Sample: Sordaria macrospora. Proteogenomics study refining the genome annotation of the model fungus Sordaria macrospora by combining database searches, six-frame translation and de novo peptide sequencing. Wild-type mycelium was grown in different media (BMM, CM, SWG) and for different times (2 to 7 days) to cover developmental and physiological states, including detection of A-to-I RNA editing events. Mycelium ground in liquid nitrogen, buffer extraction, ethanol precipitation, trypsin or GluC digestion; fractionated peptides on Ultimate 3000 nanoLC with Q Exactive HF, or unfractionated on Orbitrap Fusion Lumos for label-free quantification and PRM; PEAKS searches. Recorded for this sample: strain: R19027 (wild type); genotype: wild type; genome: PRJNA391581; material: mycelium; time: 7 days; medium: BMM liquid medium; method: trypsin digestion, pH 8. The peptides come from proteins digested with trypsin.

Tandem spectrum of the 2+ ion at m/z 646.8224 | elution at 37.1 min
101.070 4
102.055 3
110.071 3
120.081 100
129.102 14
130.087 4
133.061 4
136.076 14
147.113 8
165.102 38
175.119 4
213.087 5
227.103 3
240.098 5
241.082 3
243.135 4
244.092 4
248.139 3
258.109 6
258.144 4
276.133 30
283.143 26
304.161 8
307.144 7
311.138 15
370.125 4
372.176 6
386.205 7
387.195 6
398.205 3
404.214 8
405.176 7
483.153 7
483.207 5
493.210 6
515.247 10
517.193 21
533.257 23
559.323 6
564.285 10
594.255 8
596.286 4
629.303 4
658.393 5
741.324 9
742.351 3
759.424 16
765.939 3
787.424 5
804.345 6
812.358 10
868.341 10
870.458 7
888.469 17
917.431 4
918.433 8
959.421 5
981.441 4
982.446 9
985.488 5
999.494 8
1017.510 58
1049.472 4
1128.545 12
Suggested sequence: FQEELIEQEK (confident)
Mods: none
Theoretical neutral mass: 1291.6296 Da
Precursor mass error: +0.5 ppm
Share of listed intensity explained: 58%
From protein: PWWP domain-containing protein (SMACR_04341, A0A8S9A1I4)
Taxon: Sordaria macrospora
Precursor neutral mass: 1291.630 Da
Order not fixed by the main ion series: F1-Q2, Q8-E9
Peak annotations: 101.070 imm(Q), 102.055 imm(E), 120.081 imm(F), 129.102 y1-H2O, 130.087 y1-NH3, 147.113 y1, 240.098 int QE-H2O, 243.135 int EL, 248.139 a2, 258.109 int QE, 258.144 y2-H2O, 276.133 b2, 372.176 int EEL, 386.205 y3-H2O, 404.214 y3, 405.176 b3, 515.247 y4-H2O, 517.193 b4-NH3, 533.257 y4, 564.285 y9-H2O^2+, 759.424 y6, 870.458 y7-H2O, 888.469 y7, 1017.510 y8, 1128.545 y9-NH3
Further peaks fit a co-eluting peptide: IPDGKPENQFAFTGEC[+57.0215]K (3+, m/z 646.64): 307.144 y2, 493.210 y4, 594.255 y5, 741.324 y6, 812.358 y7